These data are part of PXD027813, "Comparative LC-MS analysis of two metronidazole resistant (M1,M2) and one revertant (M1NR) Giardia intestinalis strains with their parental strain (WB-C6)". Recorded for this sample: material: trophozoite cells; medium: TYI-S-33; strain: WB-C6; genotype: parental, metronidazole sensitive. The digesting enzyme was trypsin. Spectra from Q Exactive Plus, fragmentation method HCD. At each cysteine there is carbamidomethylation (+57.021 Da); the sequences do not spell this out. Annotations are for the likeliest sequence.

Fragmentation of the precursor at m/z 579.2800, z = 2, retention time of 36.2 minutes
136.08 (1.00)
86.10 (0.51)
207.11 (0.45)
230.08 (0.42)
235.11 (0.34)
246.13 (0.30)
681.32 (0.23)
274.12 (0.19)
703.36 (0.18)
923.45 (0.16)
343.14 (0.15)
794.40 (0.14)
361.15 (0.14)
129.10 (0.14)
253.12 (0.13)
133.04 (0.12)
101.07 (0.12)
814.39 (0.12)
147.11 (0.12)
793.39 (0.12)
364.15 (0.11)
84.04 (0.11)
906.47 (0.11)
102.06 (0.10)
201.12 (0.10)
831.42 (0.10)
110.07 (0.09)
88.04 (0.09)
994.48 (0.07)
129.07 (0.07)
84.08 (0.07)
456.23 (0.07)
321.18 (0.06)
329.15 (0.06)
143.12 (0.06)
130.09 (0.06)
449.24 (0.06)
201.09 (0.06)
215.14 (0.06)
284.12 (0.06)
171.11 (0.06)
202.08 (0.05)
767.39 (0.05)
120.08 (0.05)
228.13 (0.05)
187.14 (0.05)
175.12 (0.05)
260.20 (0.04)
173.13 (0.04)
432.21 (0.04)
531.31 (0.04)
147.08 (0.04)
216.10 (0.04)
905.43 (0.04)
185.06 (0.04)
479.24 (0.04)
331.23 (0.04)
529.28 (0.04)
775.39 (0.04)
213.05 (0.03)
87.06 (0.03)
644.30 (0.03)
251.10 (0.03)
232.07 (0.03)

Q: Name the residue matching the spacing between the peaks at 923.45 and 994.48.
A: The residue matching the gap of 71.03 is alanine (A), residue mass 71.04.

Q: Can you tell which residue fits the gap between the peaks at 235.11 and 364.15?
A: Difference 129.04, in line with glutamate (E) (residue mass 129.04).

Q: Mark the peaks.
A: Y immonium (136.08), L/I immonium (86.10), a2 (207.11), b2 (235.11), y6 (681.32), y8 (923.45), int TMQ-H2O (343.14), y7 (794.40), int TMQ (361.15), y1-H2O (129.10), Q immonium (101.07), y1 (147.11), b3 (364.15), E-H2O immonium (84.04), E immonium (102.06), y9 (994.48), K-NH3 immonium (84.08), y3 (321.18), y1-NH3 (130.09), y4 (449.24), int AE (201.09), int IT (215.14), int IT-CO (187.14), y4-NH3 (432.21), int QS (216.10), y8-H2O (905.43)

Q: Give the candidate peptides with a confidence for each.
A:
- YAEITMQSSK (0.99)

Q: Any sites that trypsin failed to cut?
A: None.